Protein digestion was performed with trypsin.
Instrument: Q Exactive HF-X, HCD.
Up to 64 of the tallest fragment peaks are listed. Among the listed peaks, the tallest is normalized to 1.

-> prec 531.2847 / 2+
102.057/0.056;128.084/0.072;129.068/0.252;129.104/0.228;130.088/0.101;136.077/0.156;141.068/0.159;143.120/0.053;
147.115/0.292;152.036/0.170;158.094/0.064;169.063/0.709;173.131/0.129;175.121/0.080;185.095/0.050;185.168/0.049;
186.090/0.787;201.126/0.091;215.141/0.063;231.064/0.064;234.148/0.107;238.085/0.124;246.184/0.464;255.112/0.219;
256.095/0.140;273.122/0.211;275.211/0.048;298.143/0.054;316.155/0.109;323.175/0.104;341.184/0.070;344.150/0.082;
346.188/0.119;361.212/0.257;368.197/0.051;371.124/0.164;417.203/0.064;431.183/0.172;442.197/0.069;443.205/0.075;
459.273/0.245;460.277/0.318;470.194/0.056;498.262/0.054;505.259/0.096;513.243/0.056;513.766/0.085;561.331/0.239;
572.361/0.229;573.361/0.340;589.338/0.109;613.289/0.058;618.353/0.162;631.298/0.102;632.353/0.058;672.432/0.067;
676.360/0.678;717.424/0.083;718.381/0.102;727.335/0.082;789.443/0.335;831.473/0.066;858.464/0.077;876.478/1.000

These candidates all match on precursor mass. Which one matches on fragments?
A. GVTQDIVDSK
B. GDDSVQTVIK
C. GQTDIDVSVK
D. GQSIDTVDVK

Answer: D, GQSIDTVDVK. Per candidate, the matched b and y ions number 4 for A, 1 for B, 4 for C and 10 for D.

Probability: 0.99
Peaks accounted for: 129.104 [y1-H2O], 130.088 [y1-NH3], 147.115 [y1], 158.094 [a2], 169.063 [b2-NH3], 173.131 [int. SI-CO], 186.090 [b2], 201.126 [int. SI], 246.184 [y2], 255.112 [b3-H2O], 256.095 [b3-NH3], 273.122 [b3], 298.143 [int. SID-H2O], 316.155 [int. SID], 361.212 [y3], 368.197 [b4-H2O], 417.203 [int. SIDT], 431.183 [int. DTVD], 460.277 [y4], 561.331 [y5], 676.360 [y6], 789.443 [y7], 858.464 [y8-H2O], 876.478 [y8]